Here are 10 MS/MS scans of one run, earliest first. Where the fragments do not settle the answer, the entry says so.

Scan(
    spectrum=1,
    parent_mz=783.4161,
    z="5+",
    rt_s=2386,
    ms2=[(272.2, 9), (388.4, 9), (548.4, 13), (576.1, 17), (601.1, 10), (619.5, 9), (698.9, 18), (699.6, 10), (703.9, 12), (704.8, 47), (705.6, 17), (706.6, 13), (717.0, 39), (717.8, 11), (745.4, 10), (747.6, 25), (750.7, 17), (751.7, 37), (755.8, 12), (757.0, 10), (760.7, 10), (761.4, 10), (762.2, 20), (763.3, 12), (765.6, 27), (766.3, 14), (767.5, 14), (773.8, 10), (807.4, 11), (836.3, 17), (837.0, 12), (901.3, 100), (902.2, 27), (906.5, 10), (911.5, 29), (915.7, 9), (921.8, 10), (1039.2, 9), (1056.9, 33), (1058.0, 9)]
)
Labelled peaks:
| m/z | ion |
|---|---|
| 272.2 | y2 +PR |
| 717.0 | y13(2+) |
| 901.3 | y17(2+) |
| 601.1 | y17(3+) |
| 745.4 | y18(3+) +K(tmtpro) |
| 807.4 | y20(3+) +AD |
| 836.3 | y21(3+) +S |
| 921.8 | y23(3+) +QQ |
| 765.6 | b4 |
| 1056.9 | b13(2+) |
Proposed peptide: (tmtpro)-AELFQQEQQSADK(tmtpro)PASLPPASQASNHRDPR picked at isotope +1
Probability: 0.90

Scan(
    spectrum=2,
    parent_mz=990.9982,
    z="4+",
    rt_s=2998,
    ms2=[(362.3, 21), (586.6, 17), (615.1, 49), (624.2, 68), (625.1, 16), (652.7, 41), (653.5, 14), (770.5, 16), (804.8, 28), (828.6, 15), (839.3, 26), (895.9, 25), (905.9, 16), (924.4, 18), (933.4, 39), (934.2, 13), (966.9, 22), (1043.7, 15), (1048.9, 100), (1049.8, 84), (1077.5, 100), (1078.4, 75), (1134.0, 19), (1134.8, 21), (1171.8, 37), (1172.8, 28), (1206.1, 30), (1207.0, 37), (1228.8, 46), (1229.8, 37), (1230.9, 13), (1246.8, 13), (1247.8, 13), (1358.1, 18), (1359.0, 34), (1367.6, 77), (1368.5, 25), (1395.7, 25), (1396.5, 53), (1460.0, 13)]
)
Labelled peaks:
| m/z | ion |
|---|---|
| 770.5 | y7 |
| 1247.8 | y12 |
| 1048.9 | y21(2+) |
| 1077.5 | y22(2+) +G |
| 1206.1 | y25(2+) +GSL |
| 1367.6 | y28(2+) +PPQ |
| 1395.7 | y29(2+) +G |
| 1460.0 | y30(2+) +Q |
| 362.3 | b1 +(tmtpro)-G |
| 828.6 | b6 |
| 1043.7 | b8 +SQ |
| 1171.8 | b9 +Q |
| 586.6 | b9(2+) |
| 1228.8 | b10 +G |
| 615.1 | b10(2+) |
| 804.8 | b14(2+) |
| 1358.1 | b26(2+) |
| 1134.0 | b21-H2O(2+) or y23(2+) |
| 1172.8 | b9 iso1 |
| 1229.8 | b10 iso1 |
Proposed peptide: (tmtpro)-GPPGSQSQQGPPQGSLGPPPQGGMQGPPGPQ(deam)GQQNPAR
Probability: 0.20
Could also be: (tmtpro)-GPPGSQSQQGPPQGSLGPPPQGGMQGPPGPQGQQN(deam)PAR, probability 0.20; (tmtpro)-GPPGSQSQQGPPQGSLGPPPQGGMQGPPGPQGQQNPAR picked at isotope +1, probability 0.20; (tmtpro)-GPPGSQSQQGPPQGSLGPPPQGGMQ(deam)GPPGPQGQQNPAR, probability 0.10; another sequence or form, probability 0.30

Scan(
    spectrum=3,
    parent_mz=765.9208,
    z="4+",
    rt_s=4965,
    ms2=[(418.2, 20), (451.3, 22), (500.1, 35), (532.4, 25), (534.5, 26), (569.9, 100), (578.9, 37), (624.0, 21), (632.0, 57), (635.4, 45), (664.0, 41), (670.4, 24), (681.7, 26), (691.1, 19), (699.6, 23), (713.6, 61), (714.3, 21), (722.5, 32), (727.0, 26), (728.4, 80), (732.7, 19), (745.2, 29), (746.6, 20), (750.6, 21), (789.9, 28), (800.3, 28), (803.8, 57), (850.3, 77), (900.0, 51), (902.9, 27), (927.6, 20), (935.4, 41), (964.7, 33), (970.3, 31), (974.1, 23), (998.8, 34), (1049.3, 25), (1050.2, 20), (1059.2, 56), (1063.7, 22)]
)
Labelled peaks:
| m/z | ion |
|---|---|
| 451.3 | y1 +K(tmtpro) |
| 713.6 | y9(2+) |
| 850.3 | y12(2+) +SSV |
| 900.0 | y13(2+) +V |
| 935.4 | y14(2+) +A |
| 624.0 | y14(3+) |
| 699.6 | y16(3+) +VQ |
| 722.5 | b4 |
| 964.7 | b6 +IE |
| 1063.7 | b7 +V |
| 681.7 | b10(2+) +QAV |
| 789.9 | b19(3+) |
| 927.6 | y5-NH3 |
Proposed peptide: (tmtpro)-GVFNIEVQAVSSVHTQDNHLEK(tmtpro) picked at isotope +1
Probability: 0.90

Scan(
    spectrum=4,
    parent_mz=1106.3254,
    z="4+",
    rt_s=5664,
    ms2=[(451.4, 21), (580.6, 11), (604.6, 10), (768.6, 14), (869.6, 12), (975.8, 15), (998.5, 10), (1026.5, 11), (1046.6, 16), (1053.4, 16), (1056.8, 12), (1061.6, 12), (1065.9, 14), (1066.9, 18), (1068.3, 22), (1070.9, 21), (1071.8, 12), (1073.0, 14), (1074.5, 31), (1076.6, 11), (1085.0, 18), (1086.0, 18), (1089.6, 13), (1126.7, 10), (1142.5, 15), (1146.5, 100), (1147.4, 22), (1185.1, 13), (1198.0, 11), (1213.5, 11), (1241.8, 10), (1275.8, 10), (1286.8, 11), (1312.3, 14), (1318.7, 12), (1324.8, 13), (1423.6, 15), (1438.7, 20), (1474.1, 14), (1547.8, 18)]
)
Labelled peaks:
| m/z | ion |
|---|---|
| 451.4 | y1 +K(tmtpro) |
| 580.6 | y2 +E |
| 768.6 | y4 +ST |
| 869.6 | y5 +T |
| 998.5 | y6 +E |
| 1241.8 | y8 +NE |
| 604.6 | b3 +(tmtpro)-ISV |
| 1046.6 | b7 |
| 1146.5 | b17(2+) |
| 1438.7 | b23(2+) |
| 1547.8 | b25(2+) +AF |
| 1126.7 | b8-NH3 or y27(3+) |
Proposed peptide: (tmtpro)-ISVPNC(cam)APAASSLDGN(deam)K(tmtpro)PAESSLAFSNEETSTEK(tmtpro)
Probability: 0.30
Could also be: (tmtpro)-ISVPNC(cam)APAASSLDGNK(tmtpro)PAESSLAFSNEETSTEK(tmtpro) picked at isotope +1, probability 0.25; (tmtpro)-ISVPN(deam)C(cam)APAASSLDGNK(tmtpro)PAESSLAFSNEETSTEK(tmtpro), probability 0.10; another sequence or form, probability 0.35

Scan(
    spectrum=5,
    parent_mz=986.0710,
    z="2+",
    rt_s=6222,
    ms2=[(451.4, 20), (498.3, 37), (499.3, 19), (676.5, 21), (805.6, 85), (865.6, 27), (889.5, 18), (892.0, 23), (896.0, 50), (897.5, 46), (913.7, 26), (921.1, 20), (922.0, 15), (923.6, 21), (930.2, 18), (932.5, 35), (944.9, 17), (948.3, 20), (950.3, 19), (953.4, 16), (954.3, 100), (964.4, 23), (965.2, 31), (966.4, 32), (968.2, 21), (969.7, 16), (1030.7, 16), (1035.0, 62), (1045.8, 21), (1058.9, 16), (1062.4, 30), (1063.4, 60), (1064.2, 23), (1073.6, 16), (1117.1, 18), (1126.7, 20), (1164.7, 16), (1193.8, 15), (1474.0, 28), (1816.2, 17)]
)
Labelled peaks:
| m/z | ion |
|---|---|
| 498.3 | y4 |
| 889.5 | b5 |
Proposed peptide: (tmtpro)-TEIQLVQSLGVPPER picked at isotope +1
Probability: 0.35
Could also be: (tmtpro)-PHGDNRTAGRPGK(tmtpro), probability 0.05; another sequence or form, probability 0.60

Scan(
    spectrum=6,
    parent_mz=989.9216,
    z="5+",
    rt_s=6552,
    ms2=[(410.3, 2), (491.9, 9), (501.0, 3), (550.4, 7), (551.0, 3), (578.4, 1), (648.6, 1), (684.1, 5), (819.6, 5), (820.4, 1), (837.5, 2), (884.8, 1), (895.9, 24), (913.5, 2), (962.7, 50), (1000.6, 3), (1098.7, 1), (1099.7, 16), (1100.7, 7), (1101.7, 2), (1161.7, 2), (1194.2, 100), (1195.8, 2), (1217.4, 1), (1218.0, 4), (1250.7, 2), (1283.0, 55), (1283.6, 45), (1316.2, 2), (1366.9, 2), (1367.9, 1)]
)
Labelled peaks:
| m/z | ion |
|---|---|
| 1250.7 | y28(3+) |
| 1283.0 | y29(3+) +P |
| 1316.2 | y30(3+) +V |
| 837.5 | b6 |
| 1000.6 | b7 +Y |
| 501.0 | b7(2+) |
| 1099.7 | b8 +V |
| 1366.9 | b11 +PVA |
| 684.1 | b11(2+) |
| 819.6 | b6-H2O |
| 491.9 | b7-H2O(2+) |
| 820.4 | b6-H2O iso1 |
| 1100.7 | b8 iso1 |
| 1367.9 | b11 iso1 |
Proposed peptide: (tmtpro)-GSESATYVPVAPPTPAWQPEIK(tmtpro)PEPAWHDQDETSSVK(tmtpro) picked at isotope +1
Probability: 0.90

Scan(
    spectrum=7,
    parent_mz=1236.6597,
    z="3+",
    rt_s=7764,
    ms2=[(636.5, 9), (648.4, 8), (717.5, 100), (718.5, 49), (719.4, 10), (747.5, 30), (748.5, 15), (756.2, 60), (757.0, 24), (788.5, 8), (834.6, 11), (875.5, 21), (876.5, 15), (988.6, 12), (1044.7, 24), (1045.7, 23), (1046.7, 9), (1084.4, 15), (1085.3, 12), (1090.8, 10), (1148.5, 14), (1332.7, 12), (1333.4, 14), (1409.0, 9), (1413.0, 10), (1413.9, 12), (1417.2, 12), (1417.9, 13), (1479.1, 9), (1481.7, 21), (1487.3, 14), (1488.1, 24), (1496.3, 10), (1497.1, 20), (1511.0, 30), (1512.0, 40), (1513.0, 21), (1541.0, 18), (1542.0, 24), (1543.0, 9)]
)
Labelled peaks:
| m/z | ion |
|---|---|
| 717.5 | y7 |
| 788.5 | y8 +A |
| 875.5 | y9 +S |
| 988.6 | y10 +I |
| 1413.9 | y15 |
| 1511.0 | y16 +P |
| 756.2 | y16(2+) |
| 1084.4 | y24(2+) |
| 1148.5 | y25(2+) +Q |
| 1332.7 | y29(2+) |
| 648.4 | b3 +(tmtpro)-DEV |
| 747.5 | b4 +V |
| 834.6 | b5 +S |
| 1044.7 | b7 +PL |
| 1413.0 | b11 |
| 1541.0 | b12 +Q |
| 718.5 | y7 iso1 |
| 748.5 | b4 iso1 |
| 876.5 | y9 iso1 |
Proposed peptide: (tmtpro)-DEVVSPLPSALQGPSGSLSAPPAASVISAPPSSSSR picked at isotope +1
Probability: 0.50
Could also be: (tmtpro)-DEVVSPLPSALQ(deam)GPSGSLSAPPAASVISAPPSSSSR, probability 0.25; another sequence or form, probability 0.25

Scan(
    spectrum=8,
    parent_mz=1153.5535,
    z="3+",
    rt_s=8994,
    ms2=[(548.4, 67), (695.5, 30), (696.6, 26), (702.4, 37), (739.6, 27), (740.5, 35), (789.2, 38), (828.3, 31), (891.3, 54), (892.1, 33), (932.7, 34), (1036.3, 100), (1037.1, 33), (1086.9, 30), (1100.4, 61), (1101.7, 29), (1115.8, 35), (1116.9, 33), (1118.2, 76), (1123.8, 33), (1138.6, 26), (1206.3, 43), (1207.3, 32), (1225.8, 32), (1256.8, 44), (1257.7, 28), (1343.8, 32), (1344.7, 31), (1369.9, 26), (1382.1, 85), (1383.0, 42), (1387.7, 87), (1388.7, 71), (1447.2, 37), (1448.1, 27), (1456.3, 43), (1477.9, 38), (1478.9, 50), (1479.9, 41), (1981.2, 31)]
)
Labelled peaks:
| m/z | ion |
|---|---|
| 702.4 | y6 |
| 1256.8 | y11 |
| 1343.8 | y12 +S |
| 1036.3 | y19(2+) |
| 1257.7 | y11 iso1 |
| 1344.7 | y12 iso1 |
Proposed peptide: (tmtpro)-N(deam)ISMNSDSSFPGISIMESPLESQPLDSDR
Probability: 0.20
Could also be: (tmtpro)-NISMN(deam)SDSSFPGISIMESPLESQPLDSDR, probability 0.20; (tmtpro)-NISMNSDSSFPGISIMESPLESQ(deam)PLDSDR, probability 0.15; another sequence or form, probability 0.45

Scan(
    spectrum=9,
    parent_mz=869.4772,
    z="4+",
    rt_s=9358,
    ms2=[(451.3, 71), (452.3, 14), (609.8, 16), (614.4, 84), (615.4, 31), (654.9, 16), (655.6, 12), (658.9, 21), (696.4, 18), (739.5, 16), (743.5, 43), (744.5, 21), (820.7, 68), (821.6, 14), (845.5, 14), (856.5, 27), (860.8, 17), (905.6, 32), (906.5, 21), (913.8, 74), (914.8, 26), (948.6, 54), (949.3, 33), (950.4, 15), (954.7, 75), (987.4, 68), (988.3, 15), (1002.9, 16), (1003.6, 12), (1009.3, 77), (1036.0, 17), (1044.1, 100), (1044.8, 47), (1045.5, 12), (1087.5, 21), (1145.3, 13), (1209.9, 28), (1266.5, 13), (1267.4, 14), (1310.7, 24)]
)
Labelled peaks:
| m/z | ion |
|---|---|
| 451.3 | y1 +K(tmtpro) |
| 614.4 | y2 +Y |
| 743.5 | y3 +E |
| 856.5 | y4 +L |
| 654.9 | b6(2+) |
| 820.7 | b9(2+) +PAY |
| 913.8 | b10(2+) +W |
| 987.4 | b11(2+) +F |
| 1044.1 | b12(2+) +L |
| 1087.5 | b13(2+) +S |
| 1266.5 | b16(2+) +DEN |
| 452.3 | y1 iso1 |
| 615.4 | y2 iso1 |
| 744.5 | y3 iso1 |
Proposed peptide: (tmtpro)-TLLK(tmtpro)EDPAYWFLSDENSLEYK(tmtpro) picked at isotope +1
Probability: 0.98

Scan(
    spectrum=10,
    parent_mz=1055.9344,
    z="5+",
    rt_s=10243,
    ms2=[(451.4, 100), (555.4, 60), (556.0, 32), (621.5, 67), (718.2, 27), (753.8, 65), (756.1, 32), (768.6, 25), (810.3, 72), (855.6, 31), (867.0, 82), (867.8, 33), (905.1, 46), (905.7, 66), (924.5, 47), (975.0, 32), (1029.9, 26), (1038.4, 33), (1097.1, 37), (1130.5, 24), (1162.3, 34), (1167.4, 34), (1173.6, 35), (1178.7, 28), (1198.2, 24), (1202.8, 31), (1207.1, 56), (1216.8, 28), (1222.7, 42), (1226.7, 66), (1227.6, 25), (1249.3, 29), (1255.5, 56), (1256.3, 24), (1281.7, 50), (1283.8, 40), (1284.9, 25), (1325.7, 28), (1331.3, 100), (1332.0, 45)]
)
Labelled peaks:
| m/z | ion |
|---|---|
| 451.4 | y1 +K(tmtpro) |
| 621.5 | y3 +GI |
| 768.6 | y4 +F |
| 855.6 | y5 +S |
| 1226.7 | y8 +DQQ |
| 1283.8 | y9 +G |
| 756.1 | y11(2+) +NL |
| 555.4 | b5(2+) |
| 718.2 | b8(2+) +PEV |
| 753.8 | b9(2+) +A |
| 810.3 | b10(2+) +L |
| 975.0 | b13(2+) +LDT |
| 1029.9 | b14-H2O(2+) |
| 1227.6 | y8 iso1 |
| 1284.9 | y9 iso1 |
Proposed peptide: (tmtpro)-TASIK(tmtpro)PEVALLDTQDMENM(ox)SDDDGWEFVNLGDQQSFGIK(tmtpro) picked at isotope +3
Probability: 0.30
Could also be: (tmtpro)-TASIK(tmtpro)PEVALLDTQDM(ox)ENMSDDDGWEFVNLGDQQSFGIK(tmtpro) picked at isotope +3, probability 0.30; (tmtpro)-TASIK(tmtpro)PEVALLDTQDMEN(deam)M(ox)SDDDGWEFVNLGDQQSFGIK(tmtpro) picked at isotope +2, probability 0.10; (tmtpro)-TASIK(tmtpro)PEVALLDTQDMENM(ox)SDDDGWEFVN(deam)LGDQQSFGIK(tmtpro) picked at isotope +2, probability 0.10; another sequence or form, probability 0.20

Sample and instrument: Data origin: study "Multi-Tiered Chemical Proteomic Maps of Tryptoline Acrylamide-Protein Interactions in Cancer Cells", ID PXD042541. Material from Homo sapiens was analysed. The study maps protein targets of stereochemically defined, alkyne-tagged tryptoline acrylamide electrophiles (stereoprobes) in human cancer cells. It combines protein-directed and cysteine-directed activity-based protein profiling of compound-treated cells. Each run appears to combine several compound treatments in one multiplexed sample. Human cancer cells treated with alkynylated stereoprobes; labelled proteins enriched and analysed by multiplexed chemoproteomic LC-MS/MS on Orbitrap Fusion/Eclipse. Sample conditions: strain: Ramos; material: cells. The proteins were cleaved with trypsin. Fragmented by CID. Fragment m/z values are accurate only to about 0.5.